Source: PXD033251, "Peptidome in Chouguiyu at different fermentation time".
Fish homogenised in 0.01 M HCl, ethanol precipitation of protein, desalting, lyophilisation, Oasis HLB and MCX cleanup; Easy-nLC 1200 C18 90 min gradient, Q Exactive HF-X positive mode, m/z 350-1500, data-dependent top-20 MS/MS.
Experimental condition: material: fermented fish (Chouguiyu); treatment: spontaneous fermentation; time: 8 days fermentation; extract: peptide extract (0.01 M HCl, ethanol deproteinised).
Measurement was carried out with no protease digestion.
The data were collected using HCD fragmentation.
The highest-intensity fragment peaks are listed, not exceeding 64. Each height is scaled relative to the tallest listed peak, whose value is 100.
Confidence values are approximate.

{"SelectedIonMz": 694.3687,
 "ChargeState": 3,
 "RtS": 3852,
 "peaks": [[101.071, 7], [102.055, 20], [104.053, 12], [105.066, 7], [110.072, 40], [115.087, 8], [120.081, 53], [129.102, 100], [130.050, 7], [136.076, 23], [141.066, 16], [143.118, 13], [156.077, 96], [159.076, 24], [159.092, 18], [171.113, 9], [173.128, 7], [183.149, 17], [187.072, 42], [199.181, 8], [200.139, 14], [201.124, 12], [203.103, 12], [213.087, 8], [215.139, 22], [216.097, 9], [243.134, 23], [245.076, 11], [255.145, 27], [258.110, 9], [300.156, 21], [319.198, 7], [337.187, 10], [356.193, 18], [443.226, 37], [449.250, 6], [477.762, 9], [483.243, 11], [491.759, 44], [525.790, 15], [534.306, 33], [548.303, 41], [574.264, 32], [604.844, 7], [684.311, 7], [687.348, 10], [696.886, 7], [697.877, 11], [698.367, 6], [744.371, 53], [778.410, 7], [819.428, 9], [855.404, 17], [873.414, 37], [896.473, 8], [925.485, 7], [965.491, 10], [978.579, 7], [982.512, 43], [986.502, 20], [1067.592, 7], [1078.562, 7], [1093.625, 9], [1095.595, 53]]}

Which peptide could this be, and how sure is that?
AKVIHDNFGIIEGLMSTVH (confidence 98%)

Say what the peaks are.
156.077 = y1 | 255.145 = y2 | 356.193 = y3 | 443.226 = y4 | 574.264 = y5 | 687.348 = y6 | 744.371 = y7 | 873.414 = y8 | 986.502 = y9 | 200.139 = b2 | 925.485 = b8 | 982.512 = b9 | 491.759 = b9^2 | 1095.595 = b10 | 548.303 = b10^2 | 604.844 = b11^2 | 697.877 = b13^2 | 855.404 = y8-H2O | 965.491 = b9-NH3 | 483.243 = b9-NH3^2 | 1078.562 = b10-NH3 | 143.118 = int(GI-CO) | 159.076 = int(EG-CO) | 171.113 = int(GI) | 173.128 = int(TV-CO) | 187.072 = int(EG) | 201.124 = int(TV) | 215.139 = int(IE-CO) | 243.134 = int(IE) | 300.156 = int(IEG) | 102.055 = immonium E | 104.053 = immonium M | 110.072 = immonium H | 120.081 = immonium F

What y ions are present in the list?
y1, y2, y3, y4, y5, y6, y7, y8 and y9.

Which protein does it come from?
Glyceraldehyde-3-phosphate dehydrogenase (D7RF66), residues 159 to 177.

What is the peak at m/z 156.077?
m/z 156.077 corresponds to y1, i.e. the last residue (H), charge 1+.